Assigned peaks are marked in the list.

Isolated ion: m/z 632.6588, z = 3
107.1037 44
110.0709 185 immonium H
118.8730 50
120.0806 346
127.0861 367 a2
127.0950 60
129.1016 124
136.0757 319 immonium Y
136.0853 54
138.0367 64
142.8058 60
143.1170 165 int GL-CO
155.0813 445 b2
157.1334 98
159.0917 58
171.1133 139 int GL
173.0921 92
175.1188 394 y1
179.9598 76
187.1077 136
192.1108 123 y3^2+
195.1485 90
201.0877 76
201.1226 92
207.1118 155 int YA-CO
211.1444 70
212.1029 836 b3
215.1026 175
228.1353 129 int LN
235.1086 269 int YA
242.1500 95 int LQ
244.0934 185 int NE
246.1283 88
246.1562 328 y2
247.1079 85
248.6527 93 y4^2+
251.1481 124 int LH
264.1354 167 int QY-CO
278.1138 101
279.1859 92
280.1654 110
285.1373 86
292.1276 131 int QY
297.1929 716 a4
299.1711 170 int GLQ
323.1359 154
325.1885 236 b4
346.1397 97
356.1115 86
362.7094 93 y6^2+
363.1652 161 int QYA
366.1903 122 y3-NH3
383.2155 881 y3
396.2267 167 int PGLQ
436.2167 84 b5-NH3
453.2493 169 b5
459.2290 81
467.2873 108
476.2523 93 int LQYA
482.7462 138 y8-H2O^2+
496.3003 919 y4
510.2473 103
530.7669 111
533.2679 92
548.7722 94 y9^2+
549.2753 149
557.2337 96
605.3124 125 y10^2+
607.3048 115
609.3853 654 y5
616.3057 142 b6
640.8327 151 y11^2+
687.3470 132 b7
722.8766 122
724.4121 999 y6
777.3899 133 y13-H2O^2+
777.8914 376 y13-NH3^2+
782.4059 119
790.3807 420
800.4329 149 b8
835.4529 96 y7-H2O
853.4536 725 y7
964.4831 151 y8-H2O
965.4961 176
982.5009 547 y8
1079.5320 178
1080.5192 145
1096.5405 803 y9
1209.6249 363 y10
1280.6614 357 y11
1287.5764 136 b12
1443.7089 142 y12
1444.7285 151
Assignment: GPGLQYALNEEDILHAR (prob. 98%)
Modified residues: none
Monoisotopic mass: 1894.9537 Da
Matched intensity: 75%
Protein match: FFD and TFG box motifs protein (TGME49_269650, A0A125YUH6)
Protein positions: 262-278
Order not shown by the fragments: G1-P2

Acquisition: Sample species: Toxoplasma gondii ME49. Sample conditions: strain: ME49; extract: in-gel tryptic digest. Enzymatic digestion was performed using trypsin. Mass spectrometer: Orbitrap Eclipse.